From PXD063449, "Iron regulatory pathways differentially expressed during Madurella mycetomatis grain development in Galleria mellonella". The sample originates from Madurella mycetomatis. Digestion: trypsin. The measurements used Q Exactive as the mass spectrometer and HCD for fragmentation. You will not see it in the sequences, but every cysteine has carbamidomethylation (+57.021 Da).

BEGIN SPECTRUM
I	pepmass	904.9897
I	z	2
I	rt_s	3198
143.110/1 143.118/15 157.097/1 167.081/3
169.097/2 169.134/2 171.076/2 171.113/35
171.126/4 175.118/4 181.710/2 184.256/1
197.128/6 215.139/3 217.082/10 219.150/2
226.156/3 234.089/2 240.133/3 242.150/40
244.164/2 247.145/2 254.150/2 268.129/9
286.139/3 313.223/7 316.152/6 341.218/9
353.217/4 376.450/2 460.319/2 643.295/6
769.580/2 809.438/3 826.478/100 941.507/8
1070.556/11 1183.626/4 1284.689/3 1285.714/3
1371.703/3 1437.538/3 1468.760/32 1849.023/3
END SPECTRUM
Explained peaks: 175.118 = y1 | 826.478 = y8 | 941.507 = y9 | 1070.556 = y10 | 1183.626 = y11 | 1284.689 = y12 | 1371.703 = y13 | 1468.760 = y14 | 171.113 = b2 | 242.150 = b3 | 341.218 = b4 | 143.118 = a2 | 313.223 = a4 | 157.097 = GV internal | 169.134 = VP-CO internal | 197.128 = VP internal | 215.139 = TI internal | 254.150 = PGV internal | 268.129 = PST-H2O internal | 286.139 = PST internal | 353.217 = PGVV internal | 643.295 = PSTIED internal
Proposed peptide: AVAVPSTIEDPGVVEVAR (99%)
Formula: C79H133N21O27 | Calculated monoisotopic mass: 1807.9680 Da | Explained intensity: 83% | Backbone bonds with an ion: 10 of 17 | Protein's organism: Madurella mycetomatis